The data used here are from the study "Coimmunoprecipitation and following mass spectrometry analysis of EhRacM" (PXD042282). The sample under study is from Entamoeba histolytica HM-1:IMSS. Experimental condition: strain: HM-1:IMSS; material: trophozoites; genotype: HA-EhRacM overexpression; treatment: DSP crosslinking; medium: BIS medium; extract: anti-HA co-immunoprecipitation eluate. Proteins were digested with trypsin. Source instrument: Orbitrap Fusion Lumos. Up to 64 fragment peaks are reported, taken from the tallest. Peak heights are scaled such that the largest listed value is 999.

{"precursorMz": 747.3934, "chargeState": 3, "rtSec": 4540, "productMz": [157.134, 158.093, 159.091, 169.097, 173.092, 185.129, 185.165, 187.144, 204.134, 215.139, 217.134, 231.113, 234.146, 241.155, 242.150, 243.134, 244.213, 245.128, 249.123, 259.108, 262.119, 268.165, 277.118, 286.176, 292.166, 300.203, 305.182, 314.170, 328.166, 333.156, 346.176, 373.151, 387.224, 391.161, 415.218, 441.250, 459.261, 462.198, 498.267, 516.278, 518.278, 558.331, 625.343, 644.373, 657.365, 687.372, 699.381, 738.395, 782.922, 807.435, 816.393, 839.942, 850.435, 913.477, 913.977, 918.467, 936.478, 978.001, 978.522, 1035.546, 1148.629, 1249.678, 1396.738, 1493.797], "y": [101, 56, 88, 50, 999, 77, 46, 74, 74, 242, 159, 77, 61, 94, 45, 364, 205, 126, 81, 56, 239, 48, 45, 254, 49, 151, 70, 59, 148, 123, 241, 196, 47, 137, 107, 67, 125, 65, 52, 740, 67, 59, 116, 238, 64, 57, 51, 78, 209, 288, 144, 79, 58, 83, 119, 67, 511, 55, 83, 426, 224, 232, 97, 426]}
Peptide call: TALEFNAPFTLVEYKPNTGK
Certainty: 0.99
Other candidates: -
Modifications: none | Elemental formula: C104H158N24O31 | Theoretical neutral mass: 2239.1525 Da | Intensity explained: 88% | Backbone bonds with an ion: 16 of 19 | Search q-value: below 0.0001 | From protein: Uncharacterized protein (EHI_012340, C4LTM7) | Residues: 536-555 | Precursor neutral mass: 2239.158 Da
Peak labels: 157.13 [internal AL-CO]; 169.10 [internal AP]; 173.09 [b2]; 185.13 [internal AL]; 187.14 [internal TL-CO]; 204.13 [y2]; 215.14 [internal TL]; 217.13 [internal PF-CO]; 231.11 [internal FT-H2O]; 243.13 [internal LE]; 245.13 [internal PF]; 249.12 [internal FT]; 259.11 [internal EF-H2O]; 262.12 [internal FN]; 268.17 [b3-H2O]; 277.12 [internal EF]; 286.18 [b3]; 292.17 [internal YK]; 305.18 [y3]; 314.17 [internal ALE]; 328.17 [internal PFT-H2O]; 333.16 [internal FNA]; 346.18 [internal PFT]; 373.15 [internal EFN-H2O]; 387.22 [a4]; 391.16 [internal EFN]; 415.22 [b4]; 459.26 [internal PFTL]; 462.20 [internal EFNA]; 498.27 [y5-H2O]; 516.28 [y5]; 518.28 [y9^2+]; 558.33 [internal PFTLV]; 625.34 [y11^2+]; 644.37 [y6]; 687.37 [internal PFTLVE]; 738.40 [y13-H2O^2+]; 782.92 [y14^2+]; 807.44 [y7]; 839.94 [y15^2+]; 913.48 [y16^2+]; 913.98 [y16^2+ isotope]; 918.47 [y8-H2O]; 936.48 [y8]; 978.00 [y17^2+]; 1035.55 [y9]; 1148.63 [y10]; 1249.68 [y11]; 1396.74 [y12]; 1493.80 [y13]